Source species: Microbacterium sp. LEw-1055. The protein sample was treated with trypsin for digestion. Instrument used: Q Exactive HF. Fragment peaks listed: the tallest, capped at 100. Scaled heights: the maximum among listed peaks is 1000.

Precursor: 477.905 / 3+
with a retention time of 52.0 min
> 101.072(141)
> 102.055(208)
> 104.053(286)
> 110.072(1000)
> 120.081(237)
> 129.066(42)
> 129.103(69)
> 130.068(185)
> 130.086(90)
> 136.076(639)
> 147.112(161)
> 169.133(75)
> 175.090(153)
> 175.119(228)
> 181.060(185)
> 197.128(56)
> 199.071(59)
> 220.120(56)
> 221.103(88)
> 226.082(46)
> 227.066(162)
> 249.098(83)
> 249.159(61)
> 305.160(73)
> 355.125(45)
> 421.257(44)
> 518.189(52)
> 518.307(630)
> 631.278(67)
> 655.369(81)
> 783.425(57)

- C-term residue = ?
  R (arginine).

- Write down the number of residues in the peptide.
  It has 11 residues.

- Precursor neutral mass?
  By the relation M = (m/z − 1.00728) × 3, M is 1430.693 Da.

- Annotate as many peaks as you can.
  y1+ = 175.119, y3+ = 421.257, y4+ = 518.307, y5+ = 655.369, y6+ = 783.425, y2-NH3+ = 305.160, b2-H2O+ = 226.082, b2-NH3+ = 227.066, b3-H2O+ = 355.125, b4-H2O+ = 518.189, b5-H2O+ = 631.278, a1+ = 101.072, internal PV-CO = 169.133, internal PV = 197.128, imm(E) = 102.055, imm(H) = 110.072, imm(F) = 120.081, imm(Y) = 136.076

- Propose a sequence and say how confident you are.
  QDEYLQHPVFR
Certainty: very strong

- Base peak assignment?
  Peak at m/z 110.072, assigned imm(H): the immonium ion of histidine.